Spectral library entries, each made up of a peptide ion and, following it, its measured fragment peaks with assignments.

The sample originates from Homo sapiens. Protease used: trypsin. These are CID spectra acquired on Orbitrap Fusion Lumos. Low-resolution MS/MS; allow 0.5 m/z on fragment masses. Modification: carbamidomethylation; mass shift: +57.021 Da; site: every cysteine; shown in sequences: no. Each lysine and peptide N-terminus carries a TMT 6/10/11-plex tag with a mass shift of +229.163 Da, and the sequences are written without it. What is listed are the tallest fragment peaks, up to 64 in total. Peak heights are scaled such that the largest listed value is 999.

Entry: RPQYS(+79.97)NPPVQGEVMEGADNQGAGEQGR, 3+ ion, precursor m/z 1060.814
360.2 129 y3+
386.3 221 b1+
479.4 182 b6-H3PO4++
528.0 220
546.4 236 y5+
576.4 134 b8-H3PO4++
611.9 147
626.0 269 b9-H3PO4++
674.3 454 y7+
675.3 197 y7+ iso1
690.0 378 b10-H3PO4++
774.4 147 b4+
783.2 851 b12-H3PO4++
785.2 146 y8-NH3+
832.5 819 b13-H3PO4++
843.4 299 b5-H3PO4+
881.3 143 b13++
898.2 609 b14-H3PO4++
899.4 246
916.4 999 y9+
917.4 311 y9+ iso1
940.2 137
946.8 140 b14++
957.3 711 b6-H3PO4+ or y19-H2O++
958.3 536
962.2 393
963.0 784 b15-H3PO4++
989.7 147
991.4 445 b16-H3PO4++
995.6 181
1003.0 143
1007.6 276
1011.6 489 b15++
1012.2 299
1014.3 179
1016.5 295
1017.4 147
1034.3 372
1036.5 539
1040.9 279
1063.8 196 y21++
1075.5 200 b17++
1083.8 360
1084.6 888
1103.1 137
1120.8 167 y22++
1133.3 624 b18++
1141.2 278 b19-H3PO4++
1142.4 142
1159.4 814 y12+
1160.5 466 y12+ iso1
1205.3 230 b20-H3PO4++
1233.0 340
1270.5 142 y13-H2O+
1288.4 174 y13+
1289.2 178
1349.2 367 y26-H3PO4++ or y25++
1398.4 398 y26++
1399.0 137
1419.5 384 y14+
1420.5 356 y14+ iso1
1518.7 221 y15+
1704.7 229 y17+
1705.7 177 y17+ iso1
Certainty: 99%

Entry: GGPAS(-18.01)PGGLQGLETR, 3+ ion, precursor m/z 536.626
237.2 107
276.2 187 y2+
325.7 600
339.8 398
343.3 135
344.2 71
352.2 119 y6++
359.3 85 b7-H2O++
368.3 198 b7++
376.3 88
396.7 603 b8++
405.2 158 y3+
408.9 70 y7++
430.4 65
438.5 100
439.3 481
444.1 87
453.3 810 b9++
461.9 243
463.3 74
465.1 85
469.9 78
471.1 306
472.1 71
473.4 128
474.6 88
476.9 101
478.7 63
487.5 332
492.3 168
494.7 82
497.7 147
512.2 139
513.5 98
514.3 65
517.3 999 b10++
518.3 158 y4+
519.2 211
522.1 71
523.6 91
524.6 137
525.2 105
527.7 534
530.7 693 precursor-H2O+++
545.8 427 b11++
575.2 837 y5+
576.3 98 y5+ iso1
588.3 65
602.4 124 b12++
636.2 159
655.4 68
657.7 87
666.9 144 b13++
686.2 105
691.8 258
703.3 586 y6+
704.3 66 y6+ iso1
735.6 76 b7+
792.3 176 b8+
873.2 93
905.5 196 b9+
913.3 113
914.5 63
930.5 341 y9+
Certainty: 85%